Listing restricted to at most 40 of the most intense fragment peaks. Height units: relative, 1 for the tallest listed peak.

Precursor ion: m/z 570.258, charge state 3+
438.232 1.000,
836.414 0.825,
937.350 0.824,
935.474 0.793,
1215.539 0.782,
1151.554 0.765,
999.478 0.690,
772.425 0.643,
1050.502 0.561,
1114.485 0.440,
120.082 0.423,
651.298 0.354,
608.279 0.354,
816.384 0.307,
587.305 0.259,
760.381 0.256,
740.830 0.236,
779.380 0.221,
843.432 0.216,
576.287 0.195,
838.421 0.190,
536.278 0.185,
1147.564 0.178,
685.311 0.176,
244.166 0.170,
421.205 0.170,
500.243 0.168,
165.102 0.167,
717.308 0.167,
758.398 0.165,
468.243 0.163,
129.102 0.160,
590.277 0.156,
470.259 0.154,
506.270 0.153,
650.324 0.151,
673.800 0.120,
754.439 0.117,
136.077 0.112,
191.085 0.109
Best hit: FQSMTDYGKDLM(ox)EK
Probability correct: 0.99
Other candidates: none
Formula: C73H113N17O26S2
Explained intensity: 52%
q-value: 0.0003
Protein: Apolipoprotein A-II (Apoa2, P09813)
Position in protein: 38-51
Taxon: Mus musculus
Order not shown by the fragments: F1-S3, T5-D6, G8-K9, L11-M12, E13-K14
Ions assigned: 536.278 is y4, 651.298 is y5, 836.414 is y7, 999.478 is y8, 500.243 is y8²⁺, 1215.539 is y10, 608.279 is y10²⁺, 673.800 is y11²⁺, 717.308 is b12²⁺, 129.102 is y1-H2O, 587.305 is y5-CH4SO, 935.474 is y8-CH4SO, 468.243 is y8-CH4SO²⁺, 1050.502 is y9-CH4SO, 1151.554 is y10-CH4SO, 120.082 is imm F, 136.077 is imm Y

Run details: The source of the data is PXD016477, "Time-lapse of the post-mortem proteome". Taxonomy: Mus musculus. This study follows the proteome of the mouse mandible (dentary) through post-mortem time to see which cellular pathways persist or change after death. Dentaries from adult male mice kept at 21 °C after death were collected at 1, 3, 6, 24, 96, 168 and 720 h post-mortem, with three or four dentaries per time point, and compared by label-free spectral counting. Sample details: strain: CBB6F1; material: mandible (dentary); genotype: wild type; treatment: post-mortem at 21 °C; time: 24 h post-mortem. Digestion: trypsin. The instrument was Q Exactive.